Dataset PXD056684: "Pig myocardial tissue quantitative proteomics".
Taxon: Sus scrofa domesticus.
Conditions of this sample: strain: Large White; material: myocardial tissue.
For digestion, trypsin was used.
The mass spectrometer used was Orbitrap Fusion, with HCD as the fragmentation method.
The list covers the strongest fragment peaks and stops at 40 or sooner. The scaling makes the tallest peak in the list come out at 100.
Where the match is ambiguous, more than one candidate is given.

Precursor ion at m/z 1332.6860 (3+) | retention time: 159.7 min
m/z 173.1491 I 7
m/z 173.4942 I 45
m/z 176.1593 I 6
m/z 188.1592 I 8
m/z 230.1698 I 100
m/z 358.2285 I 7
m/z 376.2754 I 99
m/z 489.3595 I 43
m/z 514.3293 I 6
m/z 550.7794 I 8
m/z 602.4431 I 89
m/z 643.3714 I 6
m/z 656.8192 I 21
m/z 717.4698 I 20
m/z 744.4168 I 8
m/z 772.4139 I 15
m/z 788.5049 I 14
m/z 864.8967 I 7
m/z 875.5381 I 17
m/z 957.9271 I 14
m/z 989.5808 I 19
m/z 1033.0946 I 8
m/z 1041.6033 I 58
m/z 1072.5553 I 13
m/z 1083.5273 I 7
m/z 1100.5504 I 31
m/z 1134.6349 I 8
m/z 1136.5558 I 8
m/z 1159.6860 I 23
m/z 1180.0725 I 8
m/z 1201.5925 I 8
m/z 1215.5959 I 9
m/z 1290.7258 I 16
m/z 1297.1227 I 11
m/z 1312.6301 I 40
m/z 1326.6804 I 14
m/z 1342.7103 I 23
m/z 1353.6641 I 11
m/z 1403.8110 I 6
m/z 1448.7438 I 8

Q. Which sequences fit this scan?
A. [+229.1629]-QREEQAEPDGTEEADK[+229.1629]SAYLMGLNSADLLK[+229.1629] (prob. 99%)

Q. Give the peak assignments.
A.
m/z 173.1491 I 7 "unassigned"
m/z 173.4942 I 45 "unassigned"
m/z 176.1593 I 6 "unassigned"
m/z 188.1592 I 8 "unassigned"
m/z 230.1698 I 100 "tag ion"
m/z 358.2285 I 7 "b1"
m/z 376.2754 I 99 "y1"
m/z 489.3595 I 43 "y2"
m/z 514.3293 I 6 "b2"
m/z 550.7794 I 8 "b7^2"
m/z 602.4431 I 89 "y3"
m/z 643.3714 I 6 "b3"
m/z 656.8192 I 21 "b9^2"
m/z 717.4698 I 20 "y4"
m/z 744.4168 I 8 "a4"
m/z 772.4139 I 15 "b4"
m/z 788.5049 I 14 "y5"
m/z 864.8967 I 7 "b13^2"
m/z 875.5381 I 17 "y6"
m/z 957.9271 I 14 "b15^2"
m/z 989.5808 I 19 "y7"
m/z 1033.0946 I 8 "y15-NH3^2"
m/z 1041.6033 I 58 "y15^2"
m/z 1072.5553 I 13 "a7"
m/z 1083.5273 I 7 "b7-NH3"
m/z 1100.5504 I 31 "b7"
m/z 1134.6349 I 8 "y17^2"
m/z 1136.5558 I 8 "b16^2"
m/z 1159.6860 I 23 "y9"
m/z 1180.0725 I 8 "b17^2"
m/z 1201.5925 I 8 "unassigned"
m/z 1215.5959 I 9 "b18^2"
m/z 1290.7258 I 16 "y10"
m/z 1297.1227 I 11 "b19^2"
m/z 1312.6301 I 40 "b9"
m/z 1326.6804 I 14 "precursor-H2O^3"
m/z 1342.7103 I 23 "y21^2"
m/z 1353.6641 I 11 "b20^2"
m/z 1403.8110 I 6 "y11"
m/z 1448.7438 I 8 "y23^2"

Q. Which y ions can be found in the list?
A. y1, y2, y3, y4, y5, y6, y7, y9, y10, y11, y15, y17, y21 and y23.

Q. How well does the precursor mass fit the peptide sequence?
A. Against the calculated m/z of 1332.6874, the error is -1.0 ppm.

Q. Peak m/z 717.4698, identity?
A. m/z 717.4698 is identified as y4, representing the last 4 residues (DLLK), charge 1+.